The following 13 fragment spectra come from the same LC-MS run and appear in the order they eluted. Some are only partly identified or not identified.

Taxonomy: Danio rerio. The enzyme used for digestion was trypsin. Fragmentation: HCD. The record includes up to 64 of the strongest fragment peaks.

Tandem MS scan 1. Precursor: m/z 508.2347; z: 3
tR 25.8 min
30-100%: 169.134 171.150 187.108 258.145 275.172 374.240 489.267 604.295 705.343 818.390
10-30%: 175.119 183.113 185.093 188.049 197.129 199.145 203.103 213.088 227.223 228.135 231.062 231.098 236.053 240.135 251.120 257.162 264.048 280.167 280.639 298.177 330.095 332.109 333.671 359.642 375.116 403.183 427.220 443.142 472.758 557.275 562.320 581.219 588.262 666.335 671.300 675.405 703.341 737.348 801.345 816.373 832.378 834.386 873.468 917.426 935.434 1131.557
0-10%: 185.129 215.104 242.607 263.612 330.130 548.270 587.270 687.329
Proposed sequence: NC[+45.9877]KPVTETN[+0.9840]DVQK 90%
Observed mass: 1521.682 Da
Peaks accounted for:
- internal-PV-CO, 169.13
- internal-DV-CO, 187.11
- internal-PV, 197.13
- internal-TE-CO, 203.10
- internal-TE-H2O, 213.09
- internal-DV, 215.10
- internal-VQ, 228.14
- internal-N[+0.9840]D, 231.06
- internal-TE, 231.10
- a2+, 236.05
- y2-H2O+, 257.16
- y2-NH3+, 258.15
- b2+, 264.05
- y2+, 275.17
- internal-PVT-H2O, 280.17
- internal-PVT, 298.18
- internal-N[+0.9840]DV, 330.13
- internal-TN[+0.9840]D, 332.11
- y3+, 374.24
- b3-NH3+, 375.12
- internal-PVTE, 427.22
- y4+, 489.27
- y10-H2O++, 557.28
- y5-NH3+, 587.27
- b5+, 588.26
- y5+, 604.30
- b6-H2O+, 671.30
- y6-H2O+, 687.33
- y6+, 705.34
- y7-H2O+, 816.37
- y7+, 834.39
- y8-H2O+, 917.43
- y8+, 935.43
- y10+, 1131.56

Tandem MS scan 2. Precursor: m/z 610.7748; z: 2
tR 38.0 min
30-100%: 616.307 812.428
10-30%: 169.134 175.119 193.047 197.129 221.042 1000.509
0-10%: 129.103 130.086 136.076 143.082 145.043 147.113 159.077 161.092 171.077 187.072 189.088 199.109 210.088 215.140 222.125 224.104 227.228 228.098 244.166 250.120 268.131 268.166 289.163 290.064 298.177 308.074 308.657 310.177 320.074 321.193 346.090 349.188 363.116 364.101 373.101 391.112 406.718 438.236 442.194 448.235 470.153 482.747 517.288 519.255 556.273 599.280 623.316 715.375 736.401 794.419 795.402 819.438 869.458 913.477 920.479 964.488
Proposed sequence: AC[+45.9877]STPVPTQ[+0.9840]NR 80%; else AC[+45.9877]STPVPTQN[+0.9840]R 10%
Observed mass: 1219.535 Da
Peaks accounted for (first sequence):
- internal-ST-CO, 161.09
- internal-PV-CO, 169.13
- internal-ST-H2O, 171.08
- y1+, 175.12
- internal-ST, 189.09
- a2+, 193.05
- internal-PV, 197.13
- internal-TP, 199.11
- b2+, 221.04
- y2+, 289.16
- b3-H2O+, 290.06
- internal-TPV, 298.18
- b3+, 308.07
- y5++, 308.66
- y6-H2O++, 349.19
- b4-H2O+, 391.11
- y7++, 406.72
- internal-PTQ[+0.9840]N, 442.19
- y8-H2O++, 448.24
- y4+, 519.26
- y5-NH3+, 599.28
- y5+, 616.31
- y6+, 715.38
- y7-H2O+, 794.42
- y7-NH3+, 795.40
- y7+, 812.43
- y8+, 913.48
- y9+, 1000.51

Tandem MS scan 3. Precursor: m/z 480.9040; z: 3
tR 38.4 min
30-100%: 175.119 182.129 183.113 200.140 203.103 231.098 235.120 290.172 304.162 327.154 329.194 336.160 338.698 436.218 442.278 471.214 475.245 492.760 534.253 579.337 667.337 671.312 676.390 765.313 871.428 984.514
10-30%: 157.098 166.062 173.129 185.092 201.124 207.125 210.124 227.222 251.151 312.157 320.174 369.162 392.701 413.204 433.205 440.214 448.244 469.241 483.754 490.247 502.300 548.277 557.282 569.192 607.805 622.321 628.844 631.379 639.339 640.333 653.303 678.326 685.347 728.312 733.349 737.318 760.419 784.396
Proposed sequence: MNRS(+79.97)PVPHLPGR 90%
Theoretical neutral mass: 1439.6857 Da
Error: +3.1 ppm
Bond coverage: 6 of 11
Observed mass: 1439.690 Da
Peaks accounted for:
- y1+, 175.12
- y5++, 290.17
- y3+, 329.19
- y6++, 338.70
- y4+, 442.28
- parent-H3PO4+++, 448.24
- b4-H3PO4+, 471.21
- b4+, 569.19
- y5+, 579.34
- b6-H3PO4+, 667.34
- y6+, 676.39
- a6+, 737.32
- b6+, 765.31

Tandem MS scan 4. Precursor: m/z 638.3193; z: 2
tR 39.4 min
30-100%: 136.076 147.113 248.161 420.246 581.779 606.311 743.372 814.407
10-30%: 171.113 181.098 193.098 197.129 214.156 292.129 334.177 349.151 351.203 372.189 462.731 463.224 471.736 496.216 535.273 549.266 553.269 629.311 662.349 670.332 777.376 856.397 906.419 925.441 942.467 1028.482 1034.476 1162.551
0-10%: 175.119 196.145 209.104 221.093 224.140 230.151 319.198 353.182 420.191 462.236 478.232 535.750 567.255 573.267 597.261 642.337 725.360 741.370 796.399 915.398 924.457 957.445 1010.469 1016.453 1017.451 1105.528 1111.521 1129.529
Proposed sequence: IGYQAHADTATK 99%
Theoretical neutral mass: 1274.6255 Da
Error: -1.1 ppm
Bond coverage: 11 of 11
Observed mass: 1274.624 Da
Peaks accounted for:
- imm Y, 136.08
- y1+, 147.11
- b2+, 171.11
- internal-GY-CO, 193.10
- internal-AH, 209.10
- internal-GY, 221.09
- y2-H2O+, 230.15
- y2+, 248.16
- internal-YQ, 292.13
- y3+, 319.20
- b3+, 334.18
- internal-GYQ, 349.15
- y7++, 372.19
- b8-NH3++, 420.19
- y4+, 420.25
- b4+, 462.24
- y9-H2O++, 462.73
- y9-NH3++, 463.22
- y9++, 471.74
- y5+, 535.27
- y10++, 553.27
- y11-NH3++, 573.27
- y11++, 581.78
- y6+, 606.31
- parent-H2O++, 629.31
- a6+, 642.34
- b6+, 670.33
- y7-H2O+, 725.36
- b7+, 741.37
- y7+, 743.37
- y8-H2O+, 796.40
- y8+, 814.41
- b8+, 856.40
- y9-H2O+, 924.46
- y9-NH3+, 925.44
- y9+, 942.47
- b9+, 957.45
- b10-H2O+, 1010.47
- b10+, 1028.48
- y10+, 1105.53
- b11-H2O+, 1111.52
- b11+, 1129.53
- y11+, 1162.55

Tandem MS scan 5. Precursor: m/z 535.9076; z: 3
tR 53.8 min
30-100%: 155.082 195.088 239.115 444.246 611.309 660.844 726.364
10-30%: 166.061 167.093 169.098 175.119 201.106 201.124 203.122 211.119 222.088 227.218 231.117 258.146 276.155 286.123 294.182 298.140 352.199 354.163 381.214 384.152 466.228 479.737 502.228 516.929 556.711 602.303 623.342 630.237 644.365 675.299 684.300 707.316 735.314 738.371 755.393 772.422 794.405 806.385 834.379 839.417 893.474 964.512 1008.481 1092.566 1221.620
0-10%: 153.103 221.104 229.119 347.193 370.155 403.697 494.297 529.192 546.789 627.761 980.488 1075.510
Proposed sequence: THLC[+45.9877]EHTN[+0.9840]ELSFK 90%
Observed mass: 1604.701 Da
Peaks accounted for:
- a2+, 211.12
- b2-H2O+, 221.10
- b2+, 239.12
- y2+, 294.18
- b3+, 352.20
- y3+, 381.21
- b6++, 384.15
- y8-H2O++, 479.74
- y4+, 494.30
- y12+++, 502.23
- internal-HLC[+45.9877]E, 529.19
- b9++, 556.71
- y5+, 623.34
- y10++, 627.76
- b5+, 630.24
- y11-H2O++, 675.30
- y11++, 684.30
- y6+, 738.37
- y7+, 839.42

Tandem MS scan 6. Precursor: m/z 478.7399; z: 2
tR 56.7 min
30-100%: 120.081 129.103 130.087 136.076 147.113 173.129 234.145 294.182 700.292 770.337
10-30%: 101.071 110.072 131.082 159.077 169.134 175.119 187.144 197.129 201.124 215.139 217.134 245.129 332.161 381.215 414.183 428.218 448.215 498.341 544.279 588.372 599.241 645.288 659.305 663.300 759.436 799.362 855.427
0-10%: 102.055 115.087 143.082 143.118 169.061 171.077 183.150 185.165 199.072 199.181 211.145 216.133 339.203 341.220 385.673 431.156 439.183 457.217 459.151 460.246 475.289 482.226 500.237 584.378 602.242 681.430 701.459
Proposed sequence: TLT(-18.01)DSYFK 90%
Theoretical neutral mass: 955.4651 Da
Error: +0.2 ppm
Bond coverage: 7 of 7
Observed mass: 955.465 Da
Peaks accounted for:
- imm F, 120.08
- y1-H2O+, 129.10
- y1-NH3+, 130.09
- imm Y, 136.08
- y1+, 147.11
- a2+, 187.14
- b2-H2O+, 197.13
- b2+, 215.14
- y2+, 294.18
- y7++, 428.22
- b5-H2O+, 482.23
- b5+, 500.24
- y4+, 544.28
- b6-H2O+, 645.29
- y5+, 659.31
- b6+, 663.30
- y7+, 855.43

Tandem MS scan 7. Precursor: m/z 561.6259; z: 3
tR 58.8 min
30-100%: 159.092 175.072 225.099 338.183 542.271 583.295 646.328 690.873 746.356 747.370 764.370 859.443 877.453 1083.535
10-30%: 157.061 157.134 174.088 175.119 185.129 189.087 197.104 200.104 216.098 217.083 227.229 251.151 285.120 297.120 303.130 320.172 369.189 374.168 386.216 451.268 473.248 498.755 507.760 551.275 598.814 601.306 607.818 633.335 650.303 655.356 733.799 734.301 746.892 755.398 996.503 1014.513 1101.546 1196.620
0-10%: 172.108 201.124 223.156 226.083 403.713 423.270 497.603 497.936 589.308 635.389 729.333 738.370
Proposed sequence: none found
Observed mass: 1681.856 Da

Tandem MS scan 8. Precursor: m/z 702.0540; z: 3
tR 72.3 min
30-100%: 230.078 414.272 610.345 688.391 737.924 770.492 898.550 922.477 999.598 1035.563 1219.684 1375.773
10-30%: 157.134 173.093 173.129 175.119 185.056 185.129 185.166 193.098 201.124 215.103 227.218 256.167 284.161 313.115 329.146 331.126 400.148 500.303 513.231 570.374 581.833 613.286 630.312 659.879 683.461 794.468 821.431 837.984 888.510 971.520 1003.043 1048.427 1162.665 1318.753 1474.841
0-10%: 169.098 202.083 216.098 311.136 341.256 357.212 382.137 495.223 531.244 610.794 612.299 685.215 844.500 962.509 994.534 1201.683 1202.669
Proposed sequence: VN(+0.98)NTSLVGVGYTQSLRPGIK 98%
Theoretical neutral mass: 2103.1324 Da
Error: +3.7 ppm
Bond coverage: 16 of 19
Observed mass: 2103.140 Da
Peaks accounted for:
- internal-SL-CO, 173.13
- internal-SL, 201.12
- internal-N(+0.98)N-CO, 202.08
- b2+, 215.10
- internal-NT, 216.10
- internal-N(+0.98)N, 230.08
- internal-VGV, 256.17
- b3-H2O+, 311.14
- internal-N(+0.98)NT-H2O, 313.12
- b3+, 329.15
- internal-N(+0.98)NT, 331.13
- internal-SLVG, 357.21
- y4+, 414.27
- y9++, 500.30
- y5+, 570.37
- y10++, 581.83
- y11++, 610.35
- b6-H2O+, 612.30
- b6-NH3+, 613.29
- b6+, 630.31
- y12++, 659.88
- y6+, 683.46
- y13++, 688.39
- y14++, 737.92
- y7+, 770.49
- y15++, 794.47
- y16++, 837.98
- y17++, 888.51
- y8+, 898.55
- y19-NH3++, 994.53
- y9+, 999.60
- y19++, 1003.04
- y10+, 1162.67
- y11-H2O+, 1201.68
- y11+, 1219.68
- y12+, 1318.75
- y13+, 1375.77
- y14+, 1474.84

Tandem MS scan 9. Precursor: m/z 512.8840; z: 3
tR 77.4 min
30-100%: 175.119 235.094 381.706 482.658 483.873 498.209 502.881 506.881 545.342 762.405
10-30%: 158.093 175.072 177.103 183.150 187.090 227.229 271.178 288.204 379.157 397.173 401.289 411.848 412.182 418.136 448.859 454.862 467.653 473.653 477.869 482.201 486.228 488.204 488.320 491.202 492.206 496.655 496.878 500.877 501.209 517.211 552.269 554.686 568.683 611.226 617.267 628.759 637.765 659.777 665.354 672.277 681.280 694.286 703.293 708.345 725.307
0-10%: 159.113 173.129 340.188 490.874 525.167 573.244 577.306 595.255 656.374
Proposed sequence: SSETVTAC(+45.99)EGSILR + a calcium ion in place of two protons (+37.947 Da) (site open) 40%
Observed mass: 1535.630 Da
Peaks accounted for:
- y1-NH3+, 158.09
- b2+, 175.07
- y1+, 175.12
- y2-NH3+, 271.18
- y2+, 288.20
- y3+, 401.29
- y11+++, 411.85
- y11+++ 13C, 412.18
- y12+++, 454.86
- y13+++, 483.87
- y4+, 488.32
- parent-H2O+++, 506.88
- y9++, 517.21
- y5+, 545.34
- y11++, 617.27
- y13++, 725.31

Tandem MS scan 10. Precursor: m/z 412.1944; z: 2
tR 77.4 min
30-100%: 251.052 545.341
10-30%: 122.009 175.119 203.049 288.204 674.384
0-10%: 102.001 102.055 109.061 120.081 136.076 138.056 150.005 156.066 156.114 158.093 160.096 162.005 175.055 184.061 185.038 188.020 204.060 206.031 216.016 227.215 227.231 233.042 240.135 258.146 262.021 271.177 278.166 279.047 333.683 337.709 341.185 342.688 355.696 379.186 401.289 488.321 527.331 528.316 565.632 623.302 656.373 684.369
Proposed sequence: C[+45.9877]EGSILR 90%
Observed mass: 822.374 Da
Peaks accounted for:
- imm E, 102.06
- a1+, 122.01
- y1-NH3+, 158.09
- y1+, 175.12
- internal-GSI-H2O, 240.14
- a2+, 251.05
- internal-GSI, 258.15
- y2-NH3+, 271.18
- b2+, 279.05
- y2+, 288.20
- y3+, 401.29
- y4+, 488.32
- y5-H2O+, 527.33
- y5-NH3+, 528.32
- y5+, 545.34
- y6-H2O+, 656.37
- y6+, 674.38

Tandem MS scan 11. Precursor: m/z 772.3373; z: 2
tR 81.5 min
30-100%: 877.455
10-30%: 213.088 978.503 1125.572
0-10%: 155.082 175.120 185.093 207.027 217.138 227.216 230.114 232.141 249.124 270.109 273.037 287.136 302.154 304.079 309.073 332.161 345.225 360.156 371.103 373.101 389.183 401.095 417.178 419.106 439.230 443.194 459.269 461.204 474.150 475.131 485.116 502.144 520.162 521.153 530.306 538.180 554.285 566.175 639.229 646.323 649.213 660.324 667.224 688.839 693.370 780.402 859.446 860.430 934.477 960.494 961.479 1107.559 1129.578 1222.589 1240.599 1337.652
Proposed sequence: C[+45.9877]GPDFTPSYANLGR 90%
Observed mass: 1542.660 Da
Peaks accounted for:
- internal-GP, 155.08
- y1+, 175.12
- internal-PS, 185.09
- b2+, 207.03
- internal-PD, 213.09
- y2+, 232.14
- internal-FT, 249.12
- internal-GPD, 270.11
- b3+, 304.08
- y3+, 345.23
- internal-PDF, 360.16
- b4-H2O+, 401.10
- internal-GPDF, 417.18
- b4+, 419.11
- y8++, 439.23
- y4+, 459.27
- internal-PDFT, 461.20
- y5+, 530.31
- a5+, 538.18
- y10-H2O++, 554.29
- b5+, 566.18
- a6+, 639.23
- internal-PSYANL, 646.32
- b6-H2O+, 649.21
- y12-H2O++, 660.32
- b6+, 667.22
- y13-H2O++, 688.84
- y6+, 693.37
- y7+, 780.40
- y8-H2O+, 859.45
- y8-NH3+, 860.43
- y8+, 877.46
- y9-H2O+, 960.49
- y9-NH3+, 961.48
- y9+, 978.50
- y10-H2O+, 1107.56
- y10+, 1125.57
- y11-H2O+, 1222.59
- y11+, 1240.60
- y12+, 1337.65

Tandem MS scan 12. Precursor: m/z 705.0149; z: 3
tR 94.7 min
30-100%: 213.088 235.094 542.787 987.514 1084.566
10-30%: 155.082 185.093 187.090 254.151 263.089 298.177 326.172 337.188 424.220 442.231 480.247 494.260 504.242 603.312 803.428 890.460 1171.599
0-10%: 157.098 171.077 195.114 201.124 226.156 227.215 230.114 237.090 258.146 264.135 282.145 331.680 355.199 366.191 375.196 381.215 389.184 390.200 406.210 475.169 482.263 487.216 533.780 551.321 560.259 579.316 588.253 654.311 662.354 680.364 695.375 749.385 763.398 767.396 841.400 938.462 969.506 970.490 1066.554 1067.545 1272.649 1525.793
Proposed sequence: C[+45.9877]LPDIPGVTSPPSVTVNNEK 90%
Observed mass: 2112.023 Da
Peaks accounted for:
- internal-PG, 155.08
- internal-GV, 157.10
- internal-SP, 185.09
- y3-NH3++, 187.09
- internal-PP, 195.11
- internal-VT, 201.12
- internal-PD, 213.09
- a2+, 235.09
- internal-PGV, 254.15
- y2-H2O+, 258.15
- b2+, 263.09
- internal-SPP-H2O, 264.14
- internal-SPP, 282.15
- internal-LPD, 326.17
- internal-PGVT, 355.20
- internal-PPSV, 381.22
- y3+, 390.20
- internal-PGVTS, 442.23
- b4+, 475.17
- internal-PDIPG, 480.25
- internal-PPSVT, 482.26
- y4-NH3+, 487.22
- y9++, 494.26
- y4+, 504.24
- y10-H2O++, 533.78
- y10++, 542.79
- a5+, 560.26
- internal-PDIPGV, 579.32
- b5+, 588.25
- y5+, 603.31
- y15++, 763.40
- y7+, 803.43
- b8+, 841.40
- y8+, 890.46
- y9-H2O+, 969.51
- y9-NH3+, 970.49
- y9+, 987.51
- y10-H2O+, 1066.55
- y10-NH3+, 1067.55
- y10+, 1084.57
- y11+, 1171.60
- y12+, 1272.65
- y15+, 1525.79

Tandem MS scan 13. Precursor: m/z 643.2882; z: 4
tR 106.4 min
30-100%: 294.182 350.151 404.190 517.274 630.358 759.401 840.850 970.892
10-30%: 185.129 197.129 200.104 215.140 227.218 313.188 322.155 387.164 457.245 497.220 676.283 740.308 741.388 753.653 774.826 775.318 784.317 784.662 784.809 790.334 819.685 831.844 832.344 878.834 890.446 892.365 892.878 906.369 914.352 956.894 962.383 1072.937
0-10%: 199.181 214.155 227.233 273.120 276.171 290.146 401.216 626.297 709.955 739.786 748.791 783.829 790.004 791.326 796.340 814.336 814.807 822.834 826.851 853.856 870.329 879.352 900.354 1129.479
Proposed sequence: IAQLEEELEEEQSNMELLNDR + a calcium ion in place of two protons (+37.947 Da) (site open) 90%
Observed mass: 2569.124 Da
Peaks accounted for:
- b2+, 185.13
- y2-NH3+, 273.12
- y2+, 290.15
- b3+, 313.19
- y3-NH3+, 387.16
- y3+, 404.19
- y4+, 517.27
- y5+, 630.36
- y6-H2O+, 741.39
- y6+, 759.40
- y13++, 822.83
- y7+, 890.45
- y17++, 1072.94
- y18++, 1129.48